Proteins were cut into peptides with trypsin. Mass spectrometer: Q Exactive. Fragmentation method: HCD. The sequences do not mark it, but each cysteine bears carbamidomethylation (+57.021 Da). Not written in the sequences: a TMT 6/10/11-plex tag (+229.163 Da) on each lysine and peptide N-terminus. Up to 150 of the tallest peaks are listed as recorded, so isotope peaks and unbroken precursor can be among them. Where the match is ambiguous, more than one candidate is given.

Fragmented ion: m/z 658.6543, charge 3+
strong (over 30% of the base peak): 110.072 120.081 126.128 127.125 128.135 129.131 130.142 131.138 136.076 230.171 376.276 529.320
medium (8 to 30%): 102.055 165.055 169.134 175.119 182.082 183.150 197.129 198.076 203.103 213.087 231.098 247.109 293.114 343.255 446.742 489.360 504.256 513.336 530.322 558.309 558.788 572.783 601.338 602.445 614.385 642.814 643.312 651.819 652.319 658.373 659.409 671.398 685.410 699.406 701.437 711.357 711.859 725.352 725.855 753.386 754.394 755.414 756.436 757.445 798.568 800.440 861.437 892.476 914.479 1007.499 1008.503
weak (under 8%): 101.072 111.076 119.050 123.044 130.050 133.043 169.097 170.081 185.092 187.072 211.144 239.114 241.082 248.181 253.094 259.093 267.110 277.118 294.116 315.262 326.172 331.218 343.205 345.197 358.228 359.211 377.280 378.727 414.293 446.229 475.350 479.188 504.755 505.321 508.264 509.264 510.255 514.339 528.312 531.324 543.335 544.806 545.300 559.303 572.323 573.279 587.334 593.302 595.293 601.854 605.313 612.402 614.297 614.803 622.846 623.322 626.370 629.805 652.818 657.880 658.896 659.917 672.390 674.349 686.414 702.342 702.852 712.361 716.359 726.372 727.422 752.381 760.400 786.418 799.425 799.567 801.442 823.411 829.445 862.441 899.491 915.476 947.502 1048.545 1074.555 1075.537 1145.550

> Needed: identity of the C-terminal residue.
Residue: tyrosine (Y).

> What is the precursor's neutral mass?
In daltons, 1972.941, from (m/z − 1.00728) × 3.

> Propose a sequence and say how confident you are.
1. IADPEHDHTGFLTEY (prob. 0.99)

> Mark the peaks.
182.082	y1
343.255	b1
414.293	b2
529.320	b3
626.370	b4
755.414	b5
892.476	b6
446.742	b6++
1007.499	b7
504.256	b7++
572.783	b8++
651.819	b10++
725.352	b11++
293.114	y2-H2O
614.297	b9-H2O++
642.814	b10-H2O++
823.411	b13-H2O++
315.262	a1
727.422	a5
479.188	int(DPEH)
102.055	immonium E
110.072	immonium H
120.081	immonium F
136.076	immonium Y
230.171	whole tag
126.128	tag reporter
127.125	tag reporter
128.135	tag reporter
129.131	tag reporter
130.142	tag reporter
131.138	tag reporter
111.076	immonium H isotope
294.116	y2-H2O isotope
504.755	b7++ isotope
530.322	b3 isotope
531.324	b3 2nd isotope
573.279	b8++ isotope
614.803	b9-H2O++ isotope
643.312	b10-H2O++ isotope
652.319	b10++ isotope
652.818	b10++ 2nd isotope
725.855	b11++ isotope
1008.503	b7 isotope

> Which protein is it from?
Mitogen-activated protein kinase 3 (MAPK3, P27361), residues 190 to 204.

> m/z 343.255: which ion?
m/z 343.255: b1, the first residue (I), charge 1+.

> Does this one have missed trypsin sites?
Missed cleavages: none.

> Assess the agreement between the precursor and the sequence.
The calculated m/z is 658.6529, so the error is +2.1 ppm.